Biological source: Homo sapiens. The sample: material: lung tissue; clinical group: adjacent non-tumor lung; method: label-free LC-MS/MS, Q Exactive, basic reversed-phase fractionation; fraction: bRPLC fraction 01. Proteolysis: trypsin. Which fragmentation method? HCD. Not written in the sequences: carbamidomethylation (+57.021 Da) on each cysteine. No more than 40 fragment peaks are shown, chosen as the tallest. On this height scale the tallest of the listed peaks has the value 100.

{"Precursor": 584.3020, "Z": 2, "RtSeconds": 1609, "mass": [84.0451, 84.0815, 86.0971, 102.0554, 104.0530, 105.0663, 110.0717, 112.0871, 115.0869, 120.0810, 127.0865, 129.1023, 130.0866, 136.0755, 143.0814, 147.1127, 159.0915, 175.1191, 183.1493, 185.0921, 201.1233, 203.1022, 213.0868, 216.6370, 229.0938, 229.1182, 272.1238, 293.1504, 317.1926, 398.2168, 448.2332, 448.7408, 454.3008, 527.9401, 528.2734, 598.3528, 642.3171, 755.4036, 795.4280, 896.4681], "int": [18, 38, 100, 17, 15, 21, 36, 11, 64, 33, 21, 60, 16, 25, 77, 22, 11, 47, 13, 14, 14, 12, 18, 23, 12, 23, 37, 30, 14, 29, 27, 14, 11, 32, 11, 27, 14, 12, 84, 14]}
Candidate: [+43.0058]-VETPLHMAAR - 99%
Modified residues: carbamylation on the N-terminus; Precursor error: +2.4 ppm; Matched intensity: 57%; Protein match: Ankyrin-1 (ANK1, P16157); Precursor neutral mass: 1166.589 Da; Residues whose order the peaks leave open: P4-L5
Marked peaks: 175.1191 y1 | 317.1926 y3 | 448.2332 y4 | 293.1504 y5^2 | 795.4280 y7 | 398.2168 y7^2 | 896.4681 y8 | 448.7408 y8^2 | 143.0814 b1 | 272.1238 b2 | 115.0869 a1 | 84.0451 Imm-E-18 | 86.0971 Imm-L/I | 102.0554 Imm-E | 104.0530 Imm-M | 110.0717 Imm-H | 112.0871 Imm-R-17